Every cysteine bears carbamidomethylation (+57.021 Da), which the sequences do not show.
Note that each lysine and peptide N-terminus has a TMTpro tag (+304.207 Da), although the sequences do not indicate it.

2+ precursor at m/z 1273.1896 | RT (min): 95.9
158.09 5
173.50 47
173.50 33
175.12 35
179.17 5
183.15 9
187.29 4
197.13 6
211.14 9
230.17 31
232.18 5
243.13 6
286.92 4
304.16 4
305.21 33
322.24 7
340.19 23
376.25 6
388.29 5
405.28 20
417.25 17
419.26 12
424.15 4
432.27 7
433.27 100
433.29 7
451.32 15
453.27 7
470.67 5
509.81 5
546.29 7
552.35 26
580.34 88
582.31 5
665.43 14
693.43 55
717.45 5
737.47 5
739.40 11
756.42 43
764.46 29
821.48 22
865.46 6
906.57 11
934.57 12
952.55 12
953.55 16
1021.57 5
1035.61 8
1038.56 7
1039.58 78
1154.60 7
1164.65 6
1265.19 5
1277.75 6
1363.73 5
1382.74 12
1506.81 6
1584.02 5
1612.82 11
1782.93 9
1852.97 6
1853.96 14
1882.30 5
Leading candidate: QFIAGLTELNDSPVPLELER (99%)
Modifications: only the fixed ones | Intensity explained: 71% | Bond coverage: 17 of 19 | Protein: Syntaxin binding protein 5L (Stxbp5l, A0ABK0LEH5) | Protein's organism: Rattus norvegicus | Neutral mass: 2544.365 Da | Stretches of unproven order: P13-V14, P15-L16
Assigned peaks:
m/z 158.09: y1-NH3
m/z 175.12: y1
m/z 183.15: PL-CO internal
m/z 197.13: PV internal
m/z 211.14: PL internal
m/z 243.13: EL internal
m/z 304.16: y2
m/z 305.21: cleaved tag
m/z 340.19: PLE internal
m/z 405.28: a1
m/z 417.25: y3
m/z 433.27: b1
m/z 453.27: PLEL internal
m/z 546.29: y4
m/z 552.35: a2
m/z 580.34: b2
m/z 582.31: PLELE internal
m/z 665.43: a3
m/z 693.43: b3
m/z 739.40: y6-NH3
m/z 756.42: y6
m/z 764.46: b4
m/z 821.48: b5
m/z 906.57: a6
m/z 934.57: b6
m/z 952.55: y8
m/z 1021.57: y9-H2O
m/z 1035.61: b7
m/z 1039.58: y9
m/z 1154.60: y10
m/z 1164.65: b8
m/z 1277.75: b9
m/z 1363.73: y12-H2O
m/z 1506.81: b11
m/z 1852.97: y17

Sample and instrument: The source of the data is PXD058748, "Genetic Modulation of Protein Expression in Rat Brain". Sample organism: Rattus norvegicus. Protein digestion was performed with trypsin. The spectra come from Orbitrap Fusion, and fragmentation was by HCD.